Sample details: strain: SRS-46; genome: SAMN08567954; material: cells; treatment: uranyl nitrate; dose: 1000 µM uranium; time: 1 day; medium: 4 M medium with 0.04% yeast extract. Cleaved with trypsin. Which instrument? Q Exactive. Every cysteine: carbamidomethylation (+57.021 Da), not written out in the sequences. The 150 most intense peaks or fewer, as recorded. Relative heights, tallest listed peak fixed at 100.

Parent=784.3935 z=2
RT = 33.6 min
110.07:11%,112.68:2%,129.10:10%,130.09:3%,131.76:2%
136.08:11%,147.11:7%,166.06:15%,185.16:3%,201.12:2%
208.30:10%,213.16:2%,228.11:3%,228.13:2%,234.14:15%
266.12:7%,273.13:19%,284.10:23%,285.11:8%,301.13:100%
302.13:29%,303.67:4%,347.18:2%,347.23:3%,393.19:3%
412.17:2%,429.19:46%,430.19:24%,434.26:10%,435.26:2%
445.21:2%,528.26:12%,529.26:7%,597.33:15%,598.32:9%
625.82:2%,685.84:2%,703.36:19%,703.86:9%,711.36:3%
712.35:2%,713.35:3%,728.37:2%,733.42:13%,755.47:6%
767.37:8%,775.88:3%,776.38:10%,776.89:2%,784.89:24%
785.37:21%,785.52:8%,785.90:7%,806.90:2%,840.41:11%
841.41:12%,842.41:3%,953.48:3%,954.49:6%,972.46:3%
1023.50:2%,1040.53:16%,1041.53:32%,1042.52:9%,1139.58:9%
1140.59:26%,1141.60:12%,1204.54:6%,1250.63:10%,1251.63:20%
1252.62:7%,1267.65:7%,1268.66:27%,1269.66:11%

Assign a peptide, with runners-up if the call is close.
YHQVSLGADYSLSK
Posterior probability: 99%
Close rivals: none close

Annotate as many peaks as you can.
110.07 = imm H; 129.10 = y1-18; 130.09 = y1-17; 136.08 = imm Y; 147.11 = y1; 201.12 = int. SL; 228.13 = int. QV; 234.14 = y2; 266.12 = int. HQ; 273.13 = a2; 301.13 = b2; 302.13 = b2 isotope; 347.23 = y3; 429.19 = b3; 430.19 = b3 isotope; 434.26 = y4; 435.26 = y4 isotope; 528.26 = b4; 529.26 = b4 isotope; 597.33 = y5; 712.35 = y6; 728.37 = b6; 775.88 = precursor-17^2; 840.41 = y8; 841.41 = y8 isotope; 842.41 = y8 2nd isotope; 953.48 = y9; 1023.50 = y10-17; 1040.53 = y10; 1204.54 = b11-17; 1250.63 = y12-17; 1267.65 = y12

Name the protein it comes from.
Porin (WT26_24845, A0A1B4PZ17, Burkholderia cepacia), residues 324 to 337 (other genes whose proteins hold it: 18).

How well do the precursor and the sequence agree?
Since the calculated m/z is 784.3912, the error works out to +2.9 ppm.

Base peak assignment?
That's b2 at m/z 301.13, in other words the first 2 residues (YH), charge 1+.